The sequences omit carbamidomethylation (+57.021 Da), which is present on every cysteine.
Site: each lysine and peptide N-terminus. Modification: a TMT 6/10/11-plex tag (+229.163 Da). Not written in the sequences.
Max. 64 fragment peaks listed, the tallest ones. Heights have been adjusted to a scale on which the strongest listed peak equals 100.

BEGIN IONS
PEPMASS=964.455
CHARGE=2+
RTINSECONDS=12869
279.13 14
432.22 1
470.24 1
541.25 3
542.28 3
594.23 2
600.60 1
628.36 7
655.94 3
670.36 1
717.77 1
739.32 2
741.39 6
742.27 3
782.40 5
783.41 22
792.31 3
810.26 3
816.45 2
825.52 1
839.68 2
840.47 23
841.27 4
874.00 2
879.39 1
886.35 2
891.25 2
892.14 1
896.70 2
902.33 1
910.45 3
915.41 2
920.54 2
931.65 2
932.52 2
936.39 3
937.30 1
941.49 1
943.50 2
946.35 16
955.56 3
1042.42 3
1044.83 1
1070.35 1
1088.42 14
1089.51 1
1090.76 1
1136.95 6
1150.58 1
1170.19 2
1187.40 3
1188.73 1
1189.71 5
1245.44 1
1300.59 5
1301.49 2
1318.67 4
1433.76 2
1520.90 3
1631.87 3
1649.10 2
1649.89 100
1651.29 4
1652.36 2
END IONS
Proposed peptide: DSPVLVDSFEDSEPY
Match confidence: very high
Modified residues: only the fixed ones; Monoisotopic mass: 1926.8938 Da; Share of listed intensity explained: 68%; Bond coverage: 10 of 14; Source protein: Histidine-rich glycoprotein (Hrg, Q99PS8); Protein positions: 138-152; Organism: Rattus norvegicus
Peak assignments:
* 279.13 = y2
* 739.32 = y6
* 886.35 = y7
* 1088.42 = y9
* 1187.40 = y10
* 628.36 = b4
* 741.39 = b5
* 840.47 = b6
* 955.56 = b7
* 1042.42 = b8
* 1189.71 = b9
* 1318.67 = b10
* 1433.76 = b11
* 1520.90 = b12
* 1649.89 = b13
* 783.41 = y14-H2O^2
* 1631.87 = b13-H2O
* 742.27 = b5+i
* 841.27 = b6+i
* 1089.51 = y9+i

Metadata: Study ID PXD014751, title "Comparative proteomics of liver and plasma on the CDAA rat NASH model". Sample from Rattus norvegicus. Sample conditions: strain: Han Wistar (RjHan:WI); time: 12 weeks on diet; diet: CDAA and CSAA animals mixed in one TMT plex. Protease for the digest: trypsin. Spectra from Orbitrap Fusion Lumos, fragmentation method CID. The fragment scans are low resolution (about ±0.5 m/z).